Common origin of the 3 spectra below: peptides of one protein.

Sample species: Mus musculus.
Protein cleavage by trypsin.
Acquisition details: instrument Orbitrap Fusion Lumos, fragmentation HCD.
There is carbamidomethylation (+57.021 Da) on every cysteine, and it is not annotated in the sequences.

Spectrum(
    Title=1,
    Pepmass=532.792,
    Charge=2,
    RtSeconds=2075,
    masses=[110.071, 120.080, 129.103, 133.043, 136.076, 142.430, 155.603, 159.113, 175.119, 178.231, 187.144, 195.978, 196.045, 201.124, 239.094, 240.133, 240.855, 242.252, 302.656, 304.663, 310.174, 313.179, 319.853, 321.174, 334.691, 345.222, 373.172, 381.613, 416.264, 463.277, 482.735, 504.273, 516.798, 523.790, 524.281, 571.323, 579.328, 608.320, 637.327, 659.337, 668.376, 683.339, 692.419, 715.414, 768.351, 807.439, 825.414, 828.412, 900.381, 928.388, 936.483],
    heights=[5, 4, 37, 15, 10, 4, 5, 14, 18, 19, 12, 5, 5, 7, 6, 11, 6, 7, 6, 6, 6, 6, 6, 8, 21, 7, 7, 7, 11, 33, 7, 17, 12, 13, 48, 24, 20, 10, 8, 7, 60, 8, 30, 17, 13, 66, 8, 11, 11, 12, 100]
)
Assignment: KEDLYLQR, probability 0.99
Fragment annotation: 936.483 y7+, 807.439 y6+, 524.281 precursor-NH3++, 692.419 y5+, 579.328 y4+, 175.119 y1+, 523.790 precursor-H2O++, 416.264 y3+, 240.133 b2-H2O+, 136.076 immonium Y, 373.172 b3+

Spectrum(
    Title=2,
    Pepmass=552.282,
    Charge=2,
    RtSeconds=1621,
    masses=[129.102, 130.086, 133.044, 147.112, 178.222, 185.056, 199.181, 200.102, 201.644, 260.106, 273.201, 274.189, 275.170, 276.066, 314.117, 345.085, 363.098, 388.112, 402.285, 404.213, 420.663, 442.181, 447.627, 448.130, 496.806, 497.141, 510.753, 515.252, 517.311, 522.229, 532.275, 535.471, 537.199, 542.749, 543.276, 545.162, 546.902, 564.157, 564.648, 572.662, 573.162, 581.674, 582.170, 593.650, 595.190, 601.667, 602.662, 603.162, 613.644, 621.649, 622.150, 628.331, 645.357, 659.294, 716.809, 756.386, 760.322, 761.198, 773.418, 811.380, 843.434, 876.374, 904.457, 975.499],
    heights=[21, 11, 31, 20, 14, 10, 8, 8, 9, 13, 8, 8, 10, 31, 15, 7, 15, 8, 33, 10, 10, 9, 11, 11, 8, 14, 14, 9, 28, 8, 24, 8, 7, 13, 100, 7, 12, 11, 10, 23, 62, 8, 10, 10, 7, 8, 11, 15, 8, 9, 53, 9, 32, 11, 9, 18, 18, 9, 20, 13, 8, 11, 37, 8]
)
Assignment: QAMQIQEQK, probability 0.99
Fragment annotation: 543.276 precursor-H2O++, 904.457 y7+, 645.357 y5+, 532.275 y4+, 129.102 y1-H2O+, 773.418 y6+, 147.112 y1+, 756.386 y6-NH3+, 314.117 b3-NH3+, 811.380 b7-H2O+, 130.086 y1-NH3+, 275.170 y2+, 404.213 y3+, 442.181 b4-NH3+, 515.252 y4-NH3+, 628.331 y5-NH3+, 975.499 y8+, 200.102 b2+

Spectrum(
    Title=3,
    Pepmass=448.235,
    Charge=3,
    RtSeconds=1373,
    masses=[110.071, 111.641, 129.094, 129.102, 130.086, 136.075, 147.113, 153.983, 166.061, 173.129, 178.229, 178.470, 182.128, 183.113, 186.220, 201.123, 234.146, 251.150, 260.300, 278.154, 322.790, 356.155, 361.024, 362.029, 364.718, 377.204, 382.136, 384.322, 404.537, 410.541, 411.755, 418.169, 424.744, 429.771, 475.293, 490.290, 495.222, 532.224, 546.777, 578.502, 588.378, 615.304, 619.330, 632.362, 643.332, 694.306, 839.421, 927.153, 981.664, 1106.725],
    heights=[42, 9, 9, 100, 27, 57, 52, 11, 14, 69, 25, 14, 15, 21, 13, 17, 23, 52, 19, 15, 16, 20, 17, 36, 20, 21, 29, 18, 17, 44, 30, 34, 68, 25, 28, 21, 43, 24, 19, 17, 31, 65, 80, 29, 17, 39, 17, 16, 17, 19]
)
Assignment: IHEDTKEITEK, probability 0.99
Fragment annotation: 129.102 y1-H2O+, 619.330 y5+, 424.744 y7++, 615.304 y10++, 251.150 b2+, 147.113 y1+, 410.541 y10+++, 495.222 b4+, 110.071 immonium H, 382.136 internal HED, 130.086 y1-NH3+, 490.290 y4+, 377.204 y3+, 546.777 y9++

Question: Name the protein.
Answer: Structural maintenance of chromosomes protein 4 (Smc4, Q8CG47).

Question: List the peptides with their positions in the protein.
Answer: IHEDTKEITEK (342-352), QAMQIQEQK (787-795), KEDLYLQR (1097-1104).

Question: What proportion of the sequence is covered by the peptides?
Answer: Of 1286 residues, they cover 28 (2%).